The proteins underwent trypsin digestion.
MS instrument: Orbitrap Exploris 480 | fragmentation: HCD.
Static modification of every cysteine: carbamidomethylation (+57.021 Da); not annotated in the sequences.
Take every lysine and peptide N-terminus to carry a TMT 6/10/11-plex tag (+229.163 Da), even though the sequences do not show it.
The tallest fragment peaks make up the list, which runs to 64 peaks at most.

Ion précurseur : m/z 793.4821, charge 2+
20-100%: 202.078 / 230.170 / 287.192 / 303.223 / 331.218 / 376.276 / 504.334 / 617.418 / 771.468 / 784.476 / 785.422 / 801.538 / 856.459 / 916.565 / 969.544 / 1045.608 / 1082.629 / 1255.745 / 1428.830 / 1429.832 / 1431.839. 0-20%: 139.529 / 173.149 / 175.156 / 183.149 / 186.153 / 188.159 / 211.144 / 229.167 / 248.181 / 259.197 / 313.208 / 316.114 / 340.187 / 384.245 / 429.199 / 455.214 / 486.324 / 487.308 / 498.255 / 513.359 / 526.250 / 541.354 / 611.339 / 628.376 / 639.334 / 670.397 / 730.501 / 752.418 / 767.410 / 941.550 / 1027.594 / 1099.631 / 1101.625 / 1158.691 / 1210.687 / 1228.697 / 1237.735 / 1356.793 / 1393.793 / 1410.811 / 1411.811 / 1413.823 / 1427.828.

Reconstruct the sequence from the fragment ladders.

The neutral mass of the precursor (m/z 793.4821, 2+) is 1584.950 Da.

Stepping through the y ions from the C-terminus, beginning from water plus a proton (19.018):
y1 376.276: +357.258 = K(+229.16)
y2 504.334: +128.058 = Q
y3 617.418: +113.084 = L/I
y4 730.501: +113.083 = L/I
y5 801.538: +71.037 = A
y6 916.565: +115.027 = D
y7 1045.608: +129.043 = E
y8 1158.691: +113.083 = L/I
y9 1255.745: +97.054 = P
MH+ exceeds the last y ion by 330.21, corresponding to T with the terminal +229.16

With a proton (1.007) as the starting point, the b ladder from the N-terminus reads:
b1 331.218: +330.211 = T with the terminal +229.16
b3 541.354: +210.136 = a mass that would fit L/I + P
b4 670.397: +129.043 = E
b5 785.422: +115.025 = D
b6 856.459: +71.037 = A
b7 969.544: +113.085 = L/I
b8 1082.629: +113.085 = L/I
b9 1210.687: +128.058 = Q
Last b -> MH+ - H2O (whole peptide): 357.26 = K(+229.16)

Assigned peptide TPIEDALIQK, theoretical mass 1584.949 Da. Telling L from I takes more than these masses.

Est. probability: 0.99
Annotation:
y1 376.276
y2 504.334
y3 617.418
y4 730.501
y5 801.538
y6 916.565
y7 1045.608
y8 1158.691
y9 1255.745
y9++ 628.376
b1 331.218
b3 541.354
b4 670.397
b5 785.422
b6 856.459
b7 969.544
b8 1082.629
b9 1210.687
y2-H2O 486.324
y2-NH3 487.308
y7-H2O 1027.594
y9-H2O 1237.735
b5-H2O 767.410
a1 303.223
a3 513.359
a7 941.550
parent-H2O++ 784.476
internal-PI-CO 183.149
internal-PI 211.144
internal-EDA 316.114
internal-PIE 340.187
internal-IEDA 429.199
internal-PIED 455.214
internal-PIEDA 526.250
internal-PIEDAL 639.334
whole tag 230.170